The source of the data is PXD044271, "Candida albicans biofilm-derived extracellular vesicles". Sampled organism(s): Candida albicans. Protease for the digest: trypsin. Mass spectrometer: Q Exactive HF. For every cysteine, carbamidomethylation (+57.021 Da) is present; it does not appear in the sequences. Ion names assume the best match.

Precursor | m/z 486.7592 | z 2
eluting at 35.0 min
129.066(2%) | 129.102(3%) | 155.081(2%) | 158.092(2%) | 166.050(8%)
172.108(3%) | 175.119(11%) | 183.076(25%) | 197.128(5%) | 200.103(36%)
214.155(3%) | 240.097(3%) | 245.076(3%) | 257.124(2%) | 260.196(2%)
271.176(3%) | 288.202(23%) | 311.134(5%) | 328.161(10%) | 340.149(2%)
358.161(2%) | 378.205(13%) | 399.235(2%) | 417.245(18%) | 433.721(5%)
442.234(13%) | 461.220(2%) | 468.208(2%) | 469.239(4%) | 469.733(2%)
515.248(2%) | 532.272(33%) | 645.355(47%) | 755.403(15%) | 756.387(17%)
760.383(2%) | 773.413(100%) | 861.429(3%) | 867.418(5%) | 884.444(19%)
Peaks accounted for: 175.119 y1 | 288.202 y2 | 417.245 y3 | 532.272 y4 | 645.355 y5 | 773.413 y6 | 200.103 b2 | 328.161 b3 | 158.092 y1-17 | 271.176 y2-17 | 399.235 y3-18 | 515.248 y4-17 | 755.403 y6-18 | 756.387 y6-17 | 378.205 y6-18^2 | 884.444 y7-17 | 442.234 y7-18^2 | 183.076 b2-17 | 311.134 b3-17 | 172.108 a2 | 245.076 int(DE) | 257.124 int(QQ) | 340.149 int(IDE-18) | 358.161 int(IDE)
ID: AQQIDEIR - firm, 99%
Explained intensity: 88% | Backbone bonds with an ion: 6 of 7 | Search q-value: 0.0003 | From protein: Ty3 transposon capsid-like protein domain-containing protein (CAALFM_C100270WA, A0A1D8PC75) | Precursor neutral mass: 971.504 Da